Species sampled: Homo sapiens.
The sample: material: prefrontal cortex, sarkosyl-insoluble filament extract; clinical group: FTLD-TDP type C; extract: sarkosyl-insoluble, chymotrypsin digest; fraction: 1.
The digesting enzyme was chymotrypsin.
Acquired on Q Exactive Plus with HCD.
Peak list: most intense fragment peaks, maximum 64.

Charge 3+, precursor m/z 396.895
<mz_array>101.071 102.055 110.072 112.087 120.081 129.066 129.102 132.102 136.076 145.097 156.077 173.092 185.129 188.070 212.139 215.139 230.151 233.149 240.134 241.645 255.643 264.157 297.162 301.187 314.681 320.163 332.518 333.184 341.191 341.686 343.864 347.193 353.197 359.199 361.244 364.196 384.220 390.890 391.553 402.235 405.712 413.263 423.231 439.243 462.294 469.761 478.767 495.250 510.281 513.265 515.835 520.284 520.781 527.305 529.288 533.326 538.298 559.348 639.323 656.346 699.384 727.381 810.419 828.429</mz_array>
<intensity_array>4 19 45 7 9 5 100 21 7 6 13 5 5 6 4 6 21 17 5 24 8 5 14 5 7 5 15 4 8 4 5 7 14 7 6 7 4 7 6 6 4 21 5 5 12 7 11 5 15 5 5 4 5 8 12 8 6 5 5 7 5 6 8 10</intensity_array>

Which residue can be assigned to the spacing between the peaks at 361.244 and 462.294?
The gap equals 101.050 and corresponds to threonine (T), which has a residue mass of 101.048.

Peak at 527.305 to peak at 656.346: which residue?
Gap: 129.041 | Match: glutamate (E) | Residue mass: 129.043

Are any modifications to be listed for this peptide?
Modifications to report: none.

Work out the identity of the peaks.
132.102 → y1 +L
233.149 → y2 +T
361.244 → y3 +K
462.294 → y4 +T
533.326 → y5 +A
413.263 → b4
527.305 → b5 +N
264.157 → b5++
656.346 → b6 +E
727.381 → b7 +A
364.196 → b7++
828.429 → b8 +T
478.767 → b9++ +K
529.288 → b10++ +T
215.139 → y2-H2O
510.281 → b5-NH3
255.643 → b5-NH3++
639.323 → b6-NH3
320.163 → b6-NH3++
810.419 → b8-H2O
405.712 → b8-H2O++
469.761 → b9-H2O++
520.284 → b10-H2O++
520.781 → b10-NH3++
390.890 → precursor-H2O+++
301.187 → internal ATK
402.235 → internal ATKT
102.055 → immonium E
112.087 → immonium R-NH3

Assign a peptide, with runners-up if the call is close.
RKGANEATKTL
Conf.: firm